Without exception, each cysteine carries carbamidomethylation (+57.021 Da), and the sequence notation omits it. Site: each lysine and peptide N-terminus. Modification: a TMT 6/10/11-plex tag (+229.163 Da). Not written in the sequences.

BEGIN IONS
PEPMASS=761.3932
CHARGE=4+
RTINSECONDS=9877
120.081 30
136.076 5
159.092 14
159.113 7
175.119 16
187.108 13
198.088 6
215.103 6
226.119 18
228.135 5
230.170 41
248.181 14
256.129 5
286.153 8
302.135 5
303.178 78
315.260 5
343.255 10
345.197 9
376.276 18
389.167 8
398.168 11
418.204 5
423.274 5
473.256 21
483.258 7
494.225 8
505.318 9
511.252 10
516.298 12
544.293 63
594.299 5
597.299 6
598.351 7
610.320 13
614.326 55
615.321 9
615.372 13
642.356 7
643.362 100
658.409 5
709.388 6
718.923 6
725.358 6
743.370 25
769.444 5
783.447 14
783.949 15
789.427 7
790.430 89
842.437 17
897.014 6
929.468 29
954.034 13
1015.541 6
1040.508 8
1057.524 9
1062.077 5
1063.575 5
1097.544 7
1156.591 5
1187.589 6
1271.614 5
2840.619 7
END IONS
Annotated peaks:
m/z 120.081: immonium F
m/z 159.113: internal VS-CO
m/z 175.119: y1
m/z 187.108: internal VS
m/z 215.103: internal VD
m/z 226.119: internal PQ
m/z 228.135: internal VQ
m/z 230.170: tag ion
m/z 286.153: y2-NH3
m/z 302.135: internal SVD
m/z 303.178: y2
m/z 345.197: b1
m/z 389.167: internal SSVD
m/z 398.168: internal PQN(deam)G
m/z 418.204: y3
m/z 473.256: b2
m/z 511.252: internal PQN(deam)GL
m/z 516.298: a3
m/z 544.293: b3
m/z 597.299: y5-NH3
m/z 610.320: internal PQN(deam)GLV
m/z 614.326: y5
m/z 643.362: b4
m/z 725.358: y6-H2O
m/z 743.370: y6
m/z 790.430: b5
m/z 842.437: y7
m/z 929.468: y8
m/z 1015.541: b7
m/z 1040.508: y9-NH3
m/z 1057.524: y9
m/z 1156.591: y10
m/z 1187.589: b9
m/z 1271.614: y11
Potential peptides:
* DQAVFPQN(deam)GLVVSSVDVQSVEPVDQR: 0.95
Molecular formula: C129[13C]4H213N34[15N]O46
Explained intensity: 75%
Source protein: Major vault protein (MVP, Q14764)
Precursor neutral mass: 3041.544 Da

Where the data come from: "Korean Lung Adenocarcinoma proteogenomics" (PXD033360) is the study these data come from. The analysed material came from Homo sapiens. Sample conditions: material: lung tissue; clinical group: never-smoker lung adenocarcinoma without EGFR or ALK alteration; extract: tryptic peptides, high-pH reversed-phase fraction, global proteome; fraction: 21. The sample was digested using trypsin. Acquired on Q Exactive with HCD.